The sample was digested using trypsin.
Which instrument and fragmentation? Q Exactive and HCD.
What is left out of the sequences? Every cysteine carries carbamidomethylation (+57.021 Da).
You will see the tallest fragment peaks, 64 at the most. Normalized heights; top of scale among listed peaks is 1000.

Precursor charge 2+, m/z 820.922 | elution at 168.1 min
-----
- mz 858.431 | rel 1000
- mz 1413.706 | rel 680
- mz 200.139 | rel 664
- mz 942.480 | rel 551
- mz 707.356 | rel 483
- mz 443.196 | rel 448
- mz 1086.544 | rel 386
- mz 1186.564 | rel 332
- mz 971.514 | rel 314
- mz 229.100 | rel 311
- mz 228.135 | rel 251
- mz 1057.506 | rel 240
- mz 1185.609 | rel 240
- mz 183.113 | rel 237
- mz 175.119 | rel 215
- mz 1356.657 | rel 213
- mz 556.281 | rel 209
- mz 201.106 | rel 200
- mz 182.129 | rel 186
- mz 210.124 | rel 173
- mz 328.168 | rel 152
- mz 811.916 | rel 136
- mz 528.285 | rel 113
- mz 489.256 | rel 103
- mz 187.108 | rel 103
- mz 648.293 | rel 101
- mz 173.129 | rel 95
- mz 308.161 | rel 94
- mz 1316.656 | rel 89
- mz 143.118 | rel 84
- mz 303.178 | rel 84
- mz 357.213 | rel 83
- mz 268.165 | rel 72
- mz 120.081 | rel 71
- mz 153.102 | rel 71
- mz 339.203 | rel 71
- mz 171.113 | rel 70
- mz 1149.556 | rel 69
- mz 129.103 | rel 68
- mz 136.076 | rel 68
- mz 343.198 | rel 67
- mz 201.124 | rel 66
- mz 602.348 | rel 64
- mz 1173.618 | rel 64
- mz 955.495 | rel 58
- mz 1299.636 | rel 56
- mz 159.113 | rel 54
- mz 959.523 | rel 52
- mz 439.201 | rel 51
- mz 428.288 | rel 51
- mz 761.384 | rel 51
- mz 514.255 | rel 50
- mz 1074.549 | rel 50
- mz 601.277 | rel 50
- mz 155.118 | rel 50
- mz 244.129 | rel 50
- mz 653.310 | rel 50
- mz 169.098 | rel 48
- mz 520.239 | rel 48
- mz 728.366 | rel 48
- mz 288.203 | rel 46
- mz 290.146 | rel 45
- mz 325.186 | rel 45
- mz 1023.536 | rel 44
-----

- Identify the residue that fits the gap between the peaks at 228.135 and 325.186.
  The gap comes to 97.051. The residue that fits is proline (P), residue mass 97.053.

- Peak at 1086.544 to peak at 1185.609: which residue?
  Between the peaks lies a gap of 99.065, matching valine (V), for which the residue mass is 99.068.

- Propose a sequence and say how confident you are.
  1) QVPMVDLPLGATEDR: 0.99

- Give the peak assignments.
  175.119 is y1, 290.146 is y2, 520.239 is y4, 648.293 is y6, 761.384 is y7, 858.431 is y8, 971.514 is y9, 1086.544 is y10, 1185.609 is y11, 1316.656 is y12, 1413.706 is y13, 707.356 is y13++, 228.135 is b2, 325.186 is b3, 1299.636 is y12-NH3, 210.124 is b2-H2O, 308.161 is b3-NH3, 439.201 is b4-NH3, 200.139 is a2, 811.916 is precursor-H2O++, 143.118 is int LG-CO, 171.113 is int LG, 201.106 is int PM-CO, 229.100 is int PM, 268.165 is int PLG, 328.168 is int VPM, 339.203 is int PLGA, 343.198 is int LGAT, 443.196 is int PMVD, 556.281 is int PMVDL

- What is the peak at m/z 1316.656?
  Peak at m/z 1316.656, assigned y12: the last 12 residues (MVDLPLGATEDR), charge 1+.

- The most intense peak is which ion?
  The ion at m/z 858.431 is y8, corresponding to the last 8 residues (PLGATEDR), charge 1+.

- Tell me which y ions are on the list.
  y1, y2, y4, y6, y7, y8, y9, y10, y11, y12 and y13.

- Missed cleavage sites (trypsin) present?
  There are none.